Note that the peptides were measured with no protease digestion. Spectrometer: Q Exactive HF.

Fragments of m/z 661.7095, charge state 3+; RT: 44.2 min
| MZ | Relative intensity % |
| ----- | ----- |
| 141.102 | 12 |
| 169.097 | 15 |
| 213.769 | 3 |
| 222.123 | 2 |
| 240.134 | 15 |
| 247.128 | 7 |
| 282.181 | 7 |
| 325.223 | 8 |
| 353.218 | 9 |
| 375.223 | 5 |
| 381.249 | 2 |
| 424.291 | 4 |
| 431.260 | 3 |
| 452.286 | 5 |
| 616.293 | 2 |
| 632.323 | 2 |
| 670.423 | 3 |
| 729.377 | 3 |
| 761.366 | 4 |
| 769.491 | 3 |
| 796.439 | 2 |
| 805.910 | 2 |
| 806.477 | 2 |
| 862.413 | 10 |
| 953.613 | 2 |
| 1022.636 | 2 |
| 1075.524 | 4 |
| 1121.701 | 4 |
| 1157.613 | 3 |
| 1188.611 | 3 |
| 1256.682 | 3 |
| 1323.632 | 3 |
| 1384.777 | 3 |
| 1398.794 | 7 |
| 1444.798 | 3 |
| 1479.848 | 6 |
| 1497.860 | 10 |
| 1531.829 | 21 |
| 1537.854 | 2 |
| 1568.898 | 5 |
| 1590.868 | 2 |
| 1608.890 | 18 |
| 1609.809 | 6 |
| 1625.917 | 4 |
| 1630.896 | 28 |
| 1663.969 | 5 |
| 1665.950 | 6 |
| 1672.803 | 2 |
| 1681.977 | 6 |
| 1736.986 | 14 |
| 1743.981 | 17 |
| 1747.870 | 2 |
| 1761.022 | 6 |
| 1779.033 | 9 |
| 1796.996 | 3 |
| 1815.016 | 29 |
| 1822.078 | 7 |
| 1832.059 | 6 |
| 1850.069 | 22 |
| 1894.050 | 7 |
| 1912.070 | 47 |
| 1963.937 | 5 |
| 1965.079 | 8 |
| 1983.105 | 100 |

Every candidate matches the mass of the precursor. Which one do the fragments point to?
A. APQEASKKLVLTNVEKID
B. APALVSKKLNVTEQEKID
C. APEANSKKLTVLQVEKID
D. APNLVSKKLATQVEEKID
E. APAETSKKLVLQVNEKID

Answer: B
Matched b and y ions: 9 for A, 23 for B, 9 for C, 10 for D and 11 for E.

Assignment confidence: high, 99%
Interpreted peaks:
a2 141.102
b2 169.097
b3-H2O 222.123
b3 240.134
y2 247.128
internal PAL 282.181
a4 325.223
b4 353.218
y3 375.223
internal PALV 381.249
a5 424.291
b5 452.286
y5 632.323
y6 761.366
b15-NH3++ 796.439
y7 862.413
b10 1022.636
y9 1075.524
b11 1121.701
y10 1188.611
y12 1444.798
b14 1479.848
y13 1531.829
b15-H2O 1590.868
b15 1608.890
y14 1630.896
b16 1736.986
y15 1743.981
y16-H2O 1796.996
y16 1815.016
a17 1822.078
b17-H2O 1832.059
b17 1850.069
y17-H2O 1894.050
y17 1912.070
parent 1983.105